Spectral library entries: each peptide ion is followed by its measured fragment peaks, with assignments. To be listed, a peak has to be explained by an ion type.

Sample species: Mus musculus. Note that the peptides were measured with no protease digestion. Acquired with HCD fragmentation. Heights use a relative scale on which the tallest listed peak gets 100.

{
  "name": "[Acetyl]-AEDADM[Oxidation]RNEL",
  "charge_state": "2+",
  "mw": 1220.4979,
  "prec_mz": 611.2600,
  "peakList": [[102.055, 100, "Imm-E"], [114.055, 77, "b1+"], [132.102, 49, "y1+"], [243.098, 49, "b2+"], [243.135, 34, "y2-H2O+"], [358.125, 53, "b3+"], [531.290, 14, "y4+"], [614.328, 19, "y5-CH4SO+"], [678.326, 27, "y5+"], [729.355, 28, "y6-CH4SO+"], [793.353, 38, "y6+"], [800.392, 18, "y7-CH4SO+"], [864.391, 31, "y7+"], [915.419, 22, "y8-CH4SO+"], [979.418, 31, "y8+"]]
}
Assignment confidence: very strong